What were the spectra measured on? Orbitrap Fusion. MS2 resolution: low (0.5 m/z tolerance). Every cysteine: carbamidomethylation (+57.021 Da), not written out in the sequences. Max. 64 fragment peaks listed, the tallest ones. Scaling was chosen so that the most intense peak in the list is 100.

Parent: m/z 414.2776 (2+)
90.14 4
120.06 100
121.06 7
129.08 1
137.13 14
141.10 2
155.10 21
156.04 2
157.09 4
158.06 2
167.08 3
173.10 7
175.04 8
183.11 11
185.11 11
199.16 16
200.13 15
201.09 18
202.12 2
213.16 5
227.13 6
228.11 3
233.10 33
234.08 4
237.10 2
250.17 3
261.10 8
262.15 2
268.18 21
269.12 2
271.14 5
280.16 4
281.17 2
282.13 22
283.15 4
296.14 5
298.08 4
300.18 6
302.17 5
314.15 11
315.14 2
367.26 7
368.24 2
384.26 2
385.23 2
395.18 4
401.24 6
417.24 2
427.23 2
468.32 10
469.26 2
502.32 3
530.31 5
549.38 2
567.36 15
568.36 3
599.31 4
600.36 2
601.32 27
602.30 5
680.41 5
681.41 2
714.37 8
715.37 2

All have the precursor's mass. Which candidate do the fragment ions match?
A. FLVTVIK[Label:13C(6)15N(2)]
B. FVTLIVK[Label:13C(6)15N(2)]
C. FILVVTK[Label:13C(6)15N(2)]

It is A, FLVTVIK[Label:13C(6)15N(2)]. Number of matched b and y ions: 7 for A, 3 for B and 5 for C.

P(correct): 99%
Peak labels: 137.13 (y(1)-H2O) | 155.10 (y(1)) | 233.10 (a(2)) | 250.17 (y(2)-H2O) | 261.10 (b(2)) | 268.18 (y(2)) | 367.26 (y(3)) | 368.24 (y(3) isotope) | 468.32 (y(4)) | 469.26 (y(4) isotope) | 567.36 (y(5)) | 568.36 (y(5) isotope) | 680.41 (y(6)) | 681.41 (y(6) isotope)